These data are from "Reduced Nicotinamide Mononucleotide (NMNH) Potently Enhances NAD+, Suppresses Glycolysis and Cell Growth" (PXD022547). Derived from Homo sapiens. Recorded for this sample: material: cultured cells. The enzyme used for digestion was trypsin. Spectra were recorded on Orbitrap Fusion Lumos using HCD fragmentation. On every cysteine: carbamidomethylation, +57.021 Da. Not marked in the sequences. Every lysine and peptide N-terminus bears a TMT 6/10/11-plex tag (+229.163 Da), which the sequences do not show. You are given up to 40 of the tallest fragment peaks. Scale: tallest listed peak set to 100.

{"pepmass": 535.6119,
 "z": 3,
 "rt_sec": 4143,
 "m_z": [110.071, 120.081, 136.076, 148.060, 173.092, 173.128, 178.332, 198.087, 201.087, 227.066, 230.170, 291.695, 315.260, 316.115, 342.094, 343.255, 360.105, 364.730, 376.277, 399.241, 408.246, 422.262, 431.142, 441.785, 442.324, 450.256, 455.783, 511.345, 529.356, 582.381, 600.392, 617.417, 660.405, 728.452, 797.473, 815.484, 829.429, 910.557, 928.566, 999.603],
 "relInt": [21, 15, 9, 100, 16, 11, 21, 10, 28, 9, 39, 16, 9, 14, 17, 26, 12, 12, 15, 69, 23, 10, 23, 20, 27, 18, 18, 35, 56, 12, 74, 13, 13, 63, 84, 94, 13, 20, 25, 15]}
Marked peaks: 148.060 = y1 | 173.092 = int AE-CO | 201.087 = int AE | 230.170 = intact tag | 315.260 = a1 | 316.115 = int AED | 342.094 = int EDD-H2O | 343.255 = b1 | 360.105 = int EDD | 431.142 = int AEDD | 442.324 = b2 | 511.345 = b3-H2O | 529.356 = b3 | 582.381 = b4-H2O | 600.392 = b4 | 728.452 = b5 | 797.473 = b6-H2O | 815.484 = b6 | 910.557 = b7-H2O | 928.566 = b7 | 999.603 = b8
Plausible peptides:
1. IVSAQSLAEDDVE, almost certain, 99%
PTMs: only the fixed ones | Monoisotopic mass: 1603.8144 Da | Bonds covered: 9 of 12